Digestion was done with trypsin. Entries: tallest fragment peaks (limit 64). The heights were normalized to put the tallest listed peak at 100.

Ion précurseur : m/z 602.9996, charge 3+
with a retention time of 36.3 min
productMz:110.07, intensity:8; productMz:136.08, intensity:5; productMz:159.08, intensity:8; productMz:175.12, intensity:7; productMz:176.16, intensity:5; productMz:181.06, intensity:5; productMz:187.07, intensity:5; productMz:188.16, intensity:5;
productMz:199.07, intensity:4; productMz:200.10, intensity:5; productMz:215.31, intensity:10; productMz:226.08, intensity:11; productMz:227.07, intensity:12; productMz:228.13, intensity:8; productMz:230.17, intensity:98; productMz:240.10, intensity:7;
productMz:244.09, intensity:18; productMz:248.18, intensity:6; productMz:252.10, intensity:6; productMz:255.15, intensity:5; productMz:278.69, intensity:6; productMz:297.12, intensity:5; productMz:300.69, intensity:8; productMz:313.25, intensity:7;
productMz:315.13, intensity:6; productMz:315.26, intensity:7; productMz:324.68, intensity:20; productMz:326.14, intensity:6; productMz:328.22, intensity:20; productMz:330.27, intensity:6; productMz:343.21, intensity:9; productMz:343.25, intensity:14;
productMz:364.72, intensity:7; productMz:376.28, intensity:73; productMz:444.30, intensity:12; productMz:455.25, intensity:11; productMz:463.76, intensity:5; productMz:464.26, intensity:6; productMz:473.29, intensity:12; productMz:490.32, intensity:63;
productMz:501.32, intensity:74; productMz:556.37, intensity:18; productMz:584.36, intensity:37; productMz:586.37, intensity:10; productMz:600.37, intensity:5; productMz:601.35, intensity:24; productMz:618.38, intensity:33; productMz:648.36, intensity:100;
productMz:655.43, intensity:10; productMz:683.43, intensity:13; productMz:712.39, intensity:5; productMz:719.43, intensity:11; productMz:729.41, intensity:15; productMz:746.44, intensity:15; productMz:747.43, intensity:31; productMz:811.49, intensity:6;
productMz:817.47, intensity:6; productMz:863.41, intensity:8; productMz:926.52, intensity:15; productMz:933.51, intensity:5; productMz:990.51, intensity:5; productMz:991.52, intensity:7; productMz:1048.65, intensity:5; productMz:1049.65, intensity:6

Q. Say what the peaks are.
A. 159.08 internal TG | 187.07 internal DA | 200.10 internal AQ | 228.13 internal VQ | 230.17 tag ion | 244.09 internal QD | 315.13 internal QDA | 315.26 a1 | 343.25 b1 | 376.28 y1 | 444.30 b2 | 473.29 y2-17 | 490.32 y2 | 501.32 b3 | 584.36 b4-64 | 600.37 y3-18 | 601.35 y3-17 | 618.38 y3 | 648.36 b4 | 683.43 b5-64 | 719.43 a5 | 746.44 y4 | 747.43 b5 | 811.49 b6-64 | 817.47 y5 | 926.52 b7-64 | 990.51 b7

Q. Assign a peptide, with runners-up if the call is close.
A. (+229.16)-LTGM(+15.99)VQDAQQNK(+229.16)
Conf.: 0.99
Lower-ranked matches: none in contention

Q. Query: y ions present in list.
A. y1, y2, y3, y4 and y5.

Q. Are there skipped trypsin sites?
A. No missed cleavages.

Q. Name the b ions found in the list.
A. b1, b2, b3, b4, b5 and b7.